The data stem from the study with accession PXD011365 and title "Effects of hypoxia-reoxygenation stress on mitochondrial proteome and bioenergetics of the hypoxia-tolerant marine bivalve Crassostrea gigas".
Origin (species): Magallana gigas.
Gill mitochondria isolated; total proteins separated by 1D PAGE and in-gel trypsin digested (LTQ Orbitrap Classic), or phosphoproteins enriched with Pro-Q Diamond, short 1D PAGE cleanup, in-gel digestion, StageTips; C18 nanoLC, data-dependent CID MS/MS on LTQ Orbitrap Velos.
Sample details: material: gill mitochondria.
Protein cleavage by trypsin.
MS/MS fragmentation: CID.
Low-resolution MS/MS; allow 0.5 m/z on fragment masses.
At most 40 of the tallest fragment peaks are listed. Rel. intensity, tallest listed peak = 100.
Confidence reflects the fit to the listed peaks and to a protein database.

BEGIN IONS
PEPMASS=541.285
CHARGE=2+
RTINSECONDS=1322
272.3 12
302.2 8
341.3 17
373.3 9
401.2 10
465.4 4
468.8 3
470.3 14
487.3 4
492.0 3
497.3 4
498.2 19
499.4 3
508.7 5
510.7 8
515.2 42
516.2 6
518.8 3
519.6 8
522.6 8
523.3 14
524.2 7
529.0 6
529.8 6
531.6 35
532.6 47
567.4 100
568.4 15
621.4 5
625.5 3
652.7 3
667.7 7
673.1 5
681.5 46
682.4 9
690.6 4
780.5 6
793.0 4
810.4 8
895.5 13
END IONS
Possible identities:
1. VSDVNPPTPR (0.99)
Formula: C46H76N14O16
Monoisotopic mass: 1080.5564 Da
Share of listed intensity explained: 74%
From protein: Metabotropic glutamate receptor 2 (CGI_10007225, K1QQK5)
Peak labels:
mz,ion
567.4,y5
532.6,parent-H2O^2
681.5,y6
515.2,b5
498.2,b5-NH3
341.3,y6^2
568.4,y5+i
470.3,y4
895.5,y8
272.3,y2
401.2,b4
373.3,y3
682.4,y6+i
302.2,b3
810.4,b8
780.5,y7
516.2,b5+i
487.3,a5
497.3,b5-H2O
492.0,y9^2
499.4,b5-NH3+i